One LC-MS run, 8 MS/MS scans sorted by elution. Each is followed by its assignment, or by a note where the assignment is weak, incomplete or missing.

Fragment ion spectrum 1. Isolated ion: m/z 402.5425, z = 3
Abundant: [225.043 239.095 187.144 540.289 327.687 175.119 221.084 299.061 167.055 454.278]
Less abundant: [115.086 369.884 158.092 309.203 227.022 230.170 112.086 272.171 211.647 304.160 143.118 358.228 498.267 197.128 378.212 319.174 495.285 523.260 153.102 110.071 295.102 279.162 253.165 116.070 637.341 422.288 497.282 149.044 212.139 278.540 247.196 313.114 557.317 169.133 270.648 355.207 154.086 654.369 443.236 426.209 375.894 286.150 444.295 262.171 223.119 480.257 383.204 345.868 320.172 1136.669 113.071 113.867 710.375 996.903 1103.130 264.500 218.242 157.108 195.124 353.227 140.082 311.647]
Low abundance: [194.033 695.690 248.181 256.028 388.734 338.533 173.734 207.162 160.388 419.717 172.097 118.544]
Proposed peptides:
1. (tmt)-TPEPS(ph)PLR, doubtful
Peak labels: 112.086 is Imm-R-NH3; 157.108 is y1-H2O; 158.092 is y1-NH3; 175.119 is y1; 230.170 is cleaved tag; 369.884 is precursor-H3PO4+++; 454.278 is y4-H3PO4; 557.317 is b3; 654.369 is b4

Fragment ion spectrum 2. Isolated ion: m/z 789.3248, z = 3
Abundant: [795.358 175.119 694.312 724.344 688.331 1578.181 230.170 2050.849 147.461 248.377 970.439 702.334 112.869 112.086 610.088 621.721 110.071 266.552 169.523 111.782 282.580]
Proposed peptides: no peptide assigned

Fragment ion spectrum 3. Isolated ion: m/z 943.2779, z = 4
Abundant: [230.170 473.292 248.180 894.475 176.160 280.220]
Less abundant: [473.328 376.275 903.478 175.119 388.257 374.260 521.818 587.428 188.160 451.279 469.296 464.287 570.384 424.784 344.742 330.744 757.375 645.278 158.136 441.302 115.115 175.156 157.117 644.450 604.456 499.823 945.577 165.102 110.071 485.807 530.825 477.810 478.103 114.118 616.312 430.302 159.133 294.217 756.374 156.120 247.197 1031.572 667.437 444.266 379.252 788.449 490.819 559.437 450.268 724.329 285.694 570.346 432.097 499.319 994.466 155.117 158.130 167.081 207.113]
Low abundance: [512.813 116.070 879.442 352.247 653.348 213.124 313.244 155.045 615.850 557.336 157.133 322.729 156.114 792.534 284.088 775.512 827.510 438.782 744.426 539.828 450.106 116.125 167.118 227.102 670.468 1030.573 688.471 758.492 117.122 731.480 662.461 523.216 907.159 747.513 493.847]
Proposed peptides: unassigned

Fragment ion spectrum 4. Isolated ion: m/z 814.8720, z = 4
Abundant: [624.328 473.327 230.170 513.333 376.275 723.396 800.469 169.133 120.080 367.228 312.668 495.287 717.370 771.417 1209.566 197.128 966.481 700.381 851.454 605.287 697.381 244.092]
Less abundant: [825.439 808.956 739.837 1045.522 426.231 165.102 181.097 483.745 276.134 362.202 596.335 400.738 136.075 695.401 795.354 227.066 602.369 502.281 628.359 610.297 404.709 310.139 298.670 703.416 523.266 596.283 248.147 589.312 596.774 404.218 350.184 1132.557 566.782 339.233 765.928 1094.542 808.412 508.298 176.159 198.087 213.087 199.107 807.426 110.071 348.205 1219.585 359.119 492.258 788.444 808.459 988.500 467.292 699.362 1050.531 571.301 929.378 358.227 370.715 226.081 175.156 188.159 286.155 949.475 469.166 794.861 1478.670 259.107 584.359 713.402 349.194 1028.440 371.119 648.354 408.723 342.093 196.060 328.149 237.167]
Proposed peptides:
1. (tmt)-HQEVQDQDPVFQGSDSSGYQS(ph)DHK(tmt), confident
Peak labels: 110.071 is Imm-H; 120.080 is Imm-F; 136.075 is Imm-Y; 169.133 is PV-CO internal; 197.128 is PV internal; 213.087 is DP internal; 230.170 is cleaved tag; 244.092 is QD internal; 248.147 is b2++; 276.134 is FQ internal; 312.668 is b3++; 339.233 is a1; 349.194 is y4-H3PO4++; 359.119 is DQD internal; 362.202 is b4++; 367.228 is b1; 376.275 is y1; 426.231 is b5++; 467.292 is a2; 483.745 is b6++; 495.287 is b2; 513.333 is y2; 523.266 is y7-H3PO4++; 566.782 is y8-H3PO4++; 596.283 is b8-H2O++; 596.335 is a3; 596.774 is b8-NH3++; 605.287 is b8++; 610.297 is y9-H3PO4++; 624.328 is b3; 628.359 is y3; 695.401 is a4; 697.381 is y4-H3PO4; 723.396 is b4; 739.837 is y12-H3PO4++; 795.354 is y4; 825.439 is y5-H3PO4; 851.454 is b5; 966.481 is b6; 988.500 is y6-H3PO4; 1045.522 is y7-H3PO4; 1094.542 is b7; 1132.557 is y8-H3PO4; 1209.566 is b8; 1219.585 is y9-H3PO4; 1478.670 is y12-H3PO4

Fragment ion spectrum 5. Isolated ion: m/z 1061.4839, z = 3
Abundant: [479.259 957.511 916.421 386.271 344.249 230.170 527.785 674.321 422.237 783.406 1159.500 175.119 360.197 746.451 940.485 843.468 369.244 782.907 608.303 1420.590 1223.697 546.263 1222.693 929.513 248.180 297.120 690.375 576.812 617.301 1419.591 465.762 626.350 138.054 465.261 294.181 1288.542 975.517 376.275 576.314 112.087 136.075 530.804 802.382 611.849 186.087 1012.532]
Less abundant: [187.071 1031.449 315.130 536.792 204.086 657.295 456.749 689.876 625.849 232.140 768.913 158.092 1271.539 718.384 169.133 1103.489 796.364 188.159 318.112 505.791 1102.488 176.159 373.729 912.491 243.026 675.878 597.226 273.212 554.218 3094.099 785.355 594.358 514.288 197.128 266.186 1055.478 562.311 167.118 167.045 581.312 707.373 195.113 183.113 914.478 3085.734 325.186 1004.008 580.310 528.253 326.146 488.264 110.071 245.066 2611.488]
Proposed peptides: no peptide assigned

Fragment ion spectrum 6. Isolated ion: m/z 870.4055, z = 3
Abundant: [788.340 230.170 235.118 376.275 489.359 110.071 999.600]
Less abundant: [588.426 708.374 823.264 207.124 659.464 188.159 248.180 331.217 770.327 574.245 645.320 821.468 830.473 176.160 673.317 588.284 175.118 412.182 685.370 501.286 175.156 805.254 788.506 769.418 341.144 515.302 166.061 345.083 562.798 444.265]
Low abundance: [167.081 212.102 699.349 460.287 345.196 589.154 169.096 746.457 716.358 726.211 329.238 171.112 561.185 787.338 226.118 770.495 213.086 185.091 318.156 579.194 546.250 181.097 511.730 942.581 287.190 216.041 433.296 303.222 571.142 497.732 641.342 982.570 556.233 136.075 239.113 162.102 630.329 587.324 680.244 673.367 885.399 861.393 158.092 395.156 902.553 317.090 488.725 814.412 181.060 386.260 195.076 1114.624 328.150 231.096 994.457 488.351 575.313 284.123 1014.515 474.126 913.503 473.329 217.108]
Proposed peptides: unidentified

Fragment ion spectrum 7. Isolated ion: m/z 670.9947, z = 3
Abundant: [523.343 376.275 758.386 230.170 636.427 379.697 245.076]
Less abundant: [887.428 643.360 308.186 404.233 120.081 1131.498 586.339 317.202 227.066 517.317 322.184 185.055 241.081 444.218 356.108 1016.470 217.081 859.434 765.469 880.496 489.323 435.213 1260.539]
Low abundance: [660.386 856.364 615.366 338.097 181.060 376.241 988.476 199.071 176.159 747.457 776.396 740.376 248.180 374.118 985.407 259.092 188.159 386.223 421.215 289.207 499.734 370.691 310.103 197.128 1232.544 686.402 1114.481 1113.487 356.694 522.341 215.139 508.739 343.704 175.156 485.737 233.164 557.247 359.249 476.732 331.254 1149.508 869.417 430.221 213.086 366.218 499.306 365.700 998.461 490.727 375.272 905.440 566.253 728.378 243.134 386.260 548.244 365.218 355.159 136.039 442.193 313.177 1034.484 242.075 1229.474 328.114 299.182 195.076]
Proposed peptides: unidentified

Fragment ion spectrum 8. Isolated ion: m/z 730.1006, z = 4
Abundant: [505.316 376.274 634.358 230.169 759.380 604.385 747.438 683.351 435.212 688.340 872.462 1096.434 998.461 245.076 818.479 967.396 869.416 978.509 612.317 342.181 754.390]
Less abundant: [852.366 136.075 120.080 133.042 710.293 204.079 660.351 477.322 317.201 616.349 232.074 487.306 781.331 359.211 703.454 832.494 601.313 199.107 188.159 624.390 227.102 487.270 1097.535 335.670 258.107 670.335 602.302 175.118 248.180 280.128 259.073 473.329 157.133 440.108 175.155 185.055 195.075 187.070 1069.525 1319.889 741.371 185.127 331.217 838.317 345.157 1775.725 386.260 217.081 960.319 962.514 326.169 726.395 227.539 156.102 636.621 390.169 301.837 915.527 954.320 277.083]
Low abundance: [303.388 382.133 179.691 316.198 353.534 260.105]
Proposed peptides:
1. (tmt)-EQNSALPTS(ph)SQDEELM(ox)EVVEK(tmt), doubtful
2. (tmt)-EQNSALPTSS(ph)QDEELM(ox)EVVEK(tmt), doubtful
3. (tmt)-EQNSALPT(ph)SSQDEELM(ox)EVVEK(tmt), doubtful
The site of the modification is ambiguous.
Peak labels for the first candidate: 230.169 is cleaved tag; 331.217 is a1; 359.211 is b1; 376.274 is y1; 390.169 is ELM(ox) internal; 487.270 is b2; 487.306 is y2-H2O; 505.316 is y2; 601.313 is b3; 604.385 is y3; 660.351 is a4; 670.335 is b4-H2O; 688.340 is b4; 703.454 is y4; 741.371 is b5-H2O; 759.380 is b5; 832.494 is y5; 872.462 is b6; 915.527 is y6-CH4SO

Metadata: The sample comes from Homo sapiens. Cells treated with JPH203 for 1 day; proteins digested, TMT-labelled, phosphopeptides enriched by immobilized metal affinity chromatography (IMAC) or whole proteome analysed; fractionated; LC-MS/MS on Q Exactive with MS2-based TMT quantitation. The sample: strain: KKU-213; material: biliary tract cancer cells; extract: IMAC phosphopeptide enrichment. The digestion used trypsin. The instrument was Q Exactive.